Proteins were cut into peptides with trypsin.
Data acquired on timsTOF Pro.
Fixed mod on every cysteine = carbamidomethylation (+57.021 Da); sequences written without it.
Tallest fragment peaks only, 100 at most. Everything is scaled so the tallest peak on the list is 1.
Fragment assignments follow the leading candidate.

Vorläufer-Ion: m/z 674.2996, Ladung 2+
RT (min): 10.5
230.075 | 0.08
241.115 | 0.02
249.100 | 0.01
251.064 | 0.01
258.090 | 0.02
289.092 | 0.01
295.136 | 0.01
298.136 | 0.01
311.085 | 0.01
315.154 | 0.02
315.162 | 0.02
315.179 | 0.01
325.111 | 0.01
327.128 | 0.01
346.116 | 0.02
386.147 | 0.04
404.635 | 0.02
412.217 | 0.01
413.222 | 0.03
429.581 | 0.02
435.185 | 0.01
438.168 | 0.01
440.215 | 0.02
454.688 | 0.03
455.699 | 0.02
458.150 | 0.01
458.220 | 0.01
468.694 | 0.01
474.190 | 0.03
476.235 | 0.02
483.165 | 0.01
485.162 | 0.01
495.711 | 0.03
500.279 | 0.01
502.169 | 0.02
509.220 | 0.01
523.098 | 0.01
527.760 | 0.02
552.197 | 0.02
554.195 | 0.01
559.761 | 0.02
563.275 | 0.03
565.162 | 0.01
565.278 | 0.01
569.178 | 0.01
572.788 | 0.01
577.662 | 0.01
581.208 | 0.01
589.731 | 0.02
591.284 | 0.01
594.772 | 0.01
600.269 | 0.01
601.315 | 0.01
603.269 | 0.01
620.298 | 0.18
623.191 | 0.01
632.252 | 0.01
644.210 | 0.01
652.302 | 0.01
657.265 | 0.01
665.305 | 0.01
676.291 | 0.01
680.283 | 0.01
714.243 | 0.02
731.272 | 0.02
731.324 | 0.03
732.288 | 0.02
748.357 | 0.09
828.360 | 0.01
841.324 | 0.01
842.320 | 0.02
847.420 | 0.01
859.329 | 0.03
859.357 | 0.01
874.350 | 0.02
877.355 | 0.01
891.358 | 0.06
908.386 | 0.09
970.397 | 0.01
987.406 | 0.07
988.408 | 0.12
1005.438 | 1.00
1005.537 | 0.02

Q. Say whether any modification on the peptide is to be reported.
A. None.

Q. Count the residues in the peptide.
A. 13 residues long.

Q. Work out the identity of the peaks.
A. 563.275 is y5; 620.298 is y6; 748.357 is y7; 908.386 is y8; 1005.438 is y9; 559.761 is y10++; 230.075 is b3; 440.215 is b5; 603.269 is y6-NH3; 731.324 is y7-NH3; 891.358 is y8-NH3; 988.408 is y9-NH3; 412.217 is a5; 258.090 is internal-PC; 346.116 is internal-CQG; 386.147 is internal-PCQ

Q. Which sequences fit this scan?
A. DGGLPCQGSSNQK, secure, 99%